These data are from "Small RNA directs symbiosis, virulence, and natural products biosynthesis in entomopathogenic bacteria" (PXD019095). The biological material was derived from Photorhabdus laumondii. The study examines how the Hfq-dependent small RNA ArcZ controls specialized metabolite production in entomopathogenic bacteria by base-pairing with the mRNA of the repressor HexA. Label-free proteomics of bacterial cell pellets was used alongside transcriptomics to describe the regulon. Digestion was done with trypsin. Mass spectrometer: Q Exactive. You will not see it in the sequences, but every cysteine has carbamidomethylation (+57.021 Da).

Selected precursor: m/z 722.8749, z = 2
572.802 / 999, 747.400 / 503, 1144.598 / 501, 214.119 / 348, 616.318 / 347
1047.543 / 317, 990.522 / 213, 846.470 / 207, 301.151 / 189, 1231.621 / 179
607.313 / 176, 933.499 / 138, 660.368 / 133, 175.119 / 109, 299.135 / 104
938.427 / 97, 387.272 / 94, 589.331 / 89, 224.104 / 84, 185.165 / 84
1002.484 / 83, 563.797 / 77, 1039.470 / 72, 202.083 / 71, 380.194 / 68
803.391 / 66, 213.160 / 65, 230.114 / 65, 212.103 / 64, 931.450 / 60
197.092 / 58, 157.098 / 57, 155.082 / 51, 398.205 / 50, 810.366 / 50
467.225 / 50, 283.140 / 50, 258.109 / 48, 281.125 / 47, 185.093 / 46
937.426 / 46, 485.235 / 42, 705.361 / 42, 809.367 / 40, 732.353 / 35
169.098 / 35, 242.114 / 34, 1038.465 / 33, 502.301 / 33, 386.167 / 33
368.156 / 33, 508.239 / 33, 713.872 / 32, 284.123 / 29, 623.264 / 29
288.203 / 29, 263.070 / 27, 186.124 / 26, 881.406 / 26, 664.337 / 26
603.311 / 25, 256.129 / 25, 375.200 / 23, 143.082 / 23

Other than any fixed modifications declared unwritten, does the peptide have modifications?
None.

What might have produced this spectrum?
VNSPGGSVSASDVIR
Probability correct: 0.99

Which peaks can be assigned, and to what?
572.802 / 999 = y(12)++, 747.400 / 503 = y(7), 1144.598 / 501 = y(12), 214.119 / 348 = b(2), 616.318 / 347 = y(13)++
1047.543 / 317 = y(11), 990.522 / 213 = y(10), 846.470 / 207 = y(8), 301.151 / 189 = b(3), 1231.621 / 179 = y(13)
607.313 / 176 = y(13)-H2O++, 933.499 / 138 = y(9), 660.368 / 133 = y(6), 175.119 / 109 = y(1), 299.135 / 104 = internal NSP
938.427 / 97 = ?, 387.272 / 94 = y(3), 589.331 / 89 = y(5), 224.104 / 84 = internal SPG-H2O, 185.165 / 84 = internal VI-CO
1002.484 / 83 = ?, 563.797 / 77 = y(12)-H2O++, 1039.470 / 72 = ?, 202.083 / 71 = internal NS, 380.194 / 68 = b(4)-H2O
803.391 / 66 = ?, 213.160 / 65 = internal VI, 230.114 / 65 = ?, 212.103 / 64 = internal PGG, 931.450 / 60 = ?
197.092 / 58 = b(2)-NH3, 157.098 / 57 = internal SP-CO, 155.082 / 51 = internal PG, 398.205 / 50 = b(4), 810.366 / 50 = ?
467.225 / 50 = ?, 283.140 / 50 = b(3)-H2O, 258.109 / 48 = ?, 281.125 / 47 = internal NSP-H2O, 185.093 / 46 = internal SP
937.426 / 46 = ?, 485.235 / 42 = internal PGGSVS, 705.361 / 42 = ?, 809.367 / 40 = ?, 732.353 / 35 = ?
169.098 / 35 = ?, 242.114 / 34 = internal SPG, 1038.465 / 33 = ?, 502.301 / 33 = y(4), 386.167 / 33 = ?
368.156 / 33 = ?, 508.239 / 33 = ?, 713.872 / 32 = precursor-H2O++, 284.123 / 29 = b(3)-NH3, 623.264 / 29 = ?
288.203 / 29 = y(2), 263.070 / 27 = ?, 186.124 / 26 = a(2), 881.406 / 26 = ?, 664.337 / 26 = y(14)-H2O++
603.311 / 25 = ?, 256.129 / 25 = ?, 375.200 / 23 = ?, 143.082 / 23 = ?
Probably mixed in: AADM[Oxidation]TGASVDAMMR (2+), giving b(2) 143.08, b(3) 258.11, y(4) 508.24, y(5) 623.26, y(7) 809.37, y(9) 937.43, y(10) 1038.47